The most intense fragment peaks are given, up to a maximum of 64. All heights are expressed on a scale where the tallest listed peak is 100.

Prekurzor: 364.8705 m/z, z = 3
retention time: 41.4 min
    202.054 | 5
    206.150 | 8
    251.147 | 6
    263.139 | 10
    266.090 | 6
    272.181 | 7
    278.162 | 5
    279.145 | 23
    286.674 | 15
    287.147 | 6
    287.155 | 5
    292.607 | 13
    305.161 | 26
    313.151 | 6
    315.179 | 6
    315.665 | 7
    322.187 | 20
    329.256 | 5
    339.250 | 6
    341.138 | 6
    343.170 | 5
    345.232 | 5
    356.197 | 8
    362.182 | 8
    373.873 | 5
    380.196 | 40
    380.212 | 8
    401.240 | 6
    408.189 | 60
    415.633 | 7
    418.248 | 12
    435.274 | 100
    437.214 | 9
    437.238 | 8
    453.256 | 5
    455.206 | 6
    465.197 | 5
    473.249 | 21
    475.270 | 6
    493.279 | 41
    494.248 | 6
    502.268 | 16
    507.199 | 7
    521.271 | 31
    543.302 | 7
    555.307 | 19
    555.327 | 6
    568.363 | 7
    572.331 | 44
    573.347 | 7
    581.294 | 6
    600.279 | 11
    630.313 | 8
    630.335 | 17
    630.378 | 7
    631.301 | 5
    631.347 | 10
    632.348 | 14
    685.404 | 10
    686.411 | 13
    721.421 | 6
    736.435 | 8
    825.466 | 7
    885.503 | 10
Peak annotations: {"b3-H2O+": 279.145, "y4++": 286.674, "y2-NH3+": 305.161, "y2+": 322.187, "internal E[Dehydrated]LH": 362.182, "a4+": 380.196, "b4+": 408.189, "y3-NH3+": 418.248, "y3+": 435.274, "internal E[Dehydrated]LHL": 475.270, "a5+": 493.279, "b5+": 521.271, "y4-NH3+": 555.307, "y4+": 572.331, "y5+": 685.404}
Sequences that fit: {"QPAE[Dehydrated]LHLFR": "very likely, 85%"}
Modified residues: dehydration on E4 | Monoisotopic mass: 1091.5876 Da | Error: +1.9 ppm | Bonds covered: 4 of 8 | Protein match: 85/88 kDa calcium-independent phospholipase A2 (PLA2G6, O60733) | Position in protein: 592-600 | Order not fixed by the main ion series: Q1-E4, F8-R9

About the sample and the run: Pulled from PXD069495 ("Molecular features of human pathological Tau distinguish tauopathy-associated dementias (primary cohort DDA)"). Sampled organism(s): Homo sapiens. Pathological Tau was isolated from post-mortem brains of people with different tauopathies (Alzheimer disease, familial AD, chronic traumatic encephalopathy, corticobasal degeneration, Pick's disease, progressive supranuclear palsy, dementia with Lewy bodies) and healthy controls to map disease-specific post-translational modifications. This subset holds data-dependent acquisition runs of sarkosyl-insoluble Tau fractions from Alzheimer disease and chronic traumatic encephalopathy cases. Conditions of this sample: material: cerebral cortex; clinical group: chronic traumatic encephalopathy; extract: sarkosyl-insoluble fraction. Digestion was done with trypsin. Recorded on timsTOF Pro.